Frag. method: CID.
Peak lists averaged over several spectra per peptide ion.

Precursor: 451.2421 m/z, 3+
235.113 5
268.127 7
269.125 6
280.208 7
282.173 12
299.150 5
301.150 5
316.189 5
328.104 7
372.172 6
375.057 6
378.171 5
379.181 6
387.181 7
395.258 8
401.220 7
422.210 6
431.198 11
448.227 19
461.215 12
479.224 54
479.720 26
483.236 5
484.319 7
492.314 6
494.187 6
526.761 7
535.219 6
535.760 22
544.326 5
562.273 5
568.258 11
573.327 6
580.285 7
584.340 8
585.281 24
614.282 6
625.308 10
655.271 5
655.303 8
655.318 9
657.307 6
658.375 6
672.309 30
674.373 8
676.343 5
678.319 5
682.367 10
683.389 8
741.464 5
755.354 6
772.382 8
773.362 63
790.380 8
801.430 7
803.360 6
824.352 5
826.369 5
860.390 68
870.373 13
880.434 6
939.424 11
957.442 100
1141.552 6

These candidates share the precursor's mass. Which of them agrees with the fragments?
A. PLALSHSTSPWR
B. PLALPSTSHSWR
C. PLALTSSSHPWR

Candidate B. The b and y ion matches total 6 for A, 13 for B and 7 for C.

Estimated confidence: 0.99
Matched peaks:
282.17 b3
378.17 y6-H2O^2+
387.18 y6^2+
395.26 b4
431.20 y3-NH3
448.23 y3
479.22 y8^2+
479.72 y8^2+ iso1
492.31 b5
526.76 y9-H2O^2+
535.76 y9^2+
562.27 y10-H2O^2+
568.26 y4-NH3
580.29 b11-H2O^2+
585.28 y4
655.27 y5-NH3
672.31 y5
676.34 precursor^2+
755.35 y6-H2O
773.36 y6
860.39 y7
939.42 y8-H2O
957.44 y8
1141.55 y10